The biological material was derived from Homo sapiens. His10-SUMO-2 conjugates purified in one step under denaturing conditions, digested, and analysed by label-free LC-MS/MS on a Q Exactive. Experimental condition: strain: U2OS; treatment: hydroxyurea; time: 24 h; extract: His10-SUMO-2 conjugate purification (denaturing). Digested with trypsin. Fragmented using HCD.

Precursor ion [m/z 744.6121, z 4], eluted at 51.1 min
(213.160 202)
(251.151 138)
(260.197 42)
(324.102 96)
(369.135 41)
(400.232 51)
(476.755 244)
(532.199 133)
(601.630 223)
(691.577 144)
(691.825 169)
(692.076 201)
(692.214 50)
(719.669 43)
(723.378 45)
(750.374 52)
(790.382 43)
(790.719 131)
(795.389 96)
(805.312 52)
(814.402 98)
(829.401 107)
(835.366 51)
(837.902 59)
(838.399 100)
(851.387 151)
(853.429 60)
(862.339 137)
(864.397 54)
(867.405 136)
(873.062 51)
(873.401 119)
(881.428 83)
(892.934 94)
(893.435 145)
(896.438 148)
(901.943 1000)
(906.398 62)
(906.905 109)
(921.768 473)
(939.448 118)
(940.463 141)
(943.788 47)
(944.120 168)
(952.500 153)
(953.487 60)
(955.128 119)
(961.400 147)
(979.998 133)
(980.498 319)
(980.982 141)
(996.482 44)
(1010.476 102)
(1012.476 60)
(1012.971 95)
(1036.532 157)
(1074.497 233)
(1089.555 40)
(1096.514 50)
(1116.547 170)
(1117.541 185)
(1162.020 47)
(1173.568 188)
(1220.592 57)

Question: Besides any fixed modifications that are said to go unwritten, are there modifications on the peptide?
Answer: Reportable modification: yes; carbamidomethylation on C4, carbamidomethylation on C7, carbamidomethylation on C16 and carbamidomethylation on C20.

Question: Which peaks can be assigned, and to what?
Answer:
| m/z | ion |
|---|---|
| 260.197 | y2 +LK |
| 952.500 | y7 |
| 476.755 | y7++ |
| 853.429 | y14++ |
| 901.943 | y15++ +P |
| 601.630 | y15+++ |
| 979.998 | y17++ +GV |
| 1036.532 | y18++ +L |
| 1116.547 | y19++ +C[Carbamidomethyl] |
| 790.382 | y20+++ +H |
| 1220.592 | y21++ +A |
| 867.405 | y22+++ +C[Carbamidomethyl] |
| 921.768 | y23+++ +Y |
| 691.577 | y23++++ |
| 213.160 | b2 +LV |
| 1074.497 | b9 |
| 1173.568 | b10 +V |
| 1012.476 | b18++ |
| 873.062 | b22+++ |
| 943.788 | b24+++ +VL |
| 892.934 | y15-H2O++ |
| 893.435 | y15-NH3++ |
| 324.102 | internal YC[Carbamidomethyl] |
| 369.135 | internal C[Carbamidomethyl]AH |
| 532.199 | internal YC[Carbamidomethyl]AH |
| 691.825 | y23++++ 13C |
| 692.076 | y23++++ 13C2 |
| 873.401 | b22+++ 13C |
| 1012.971 | b18++ 13C |

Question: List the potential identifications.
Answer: LVYC[Carbamidomethyl]AHC[Carbamidomethyl]LGVPGARPC[Carbamidomethyl]PDYC[Carbamidomethyl]RNVLK
Confidence: 99%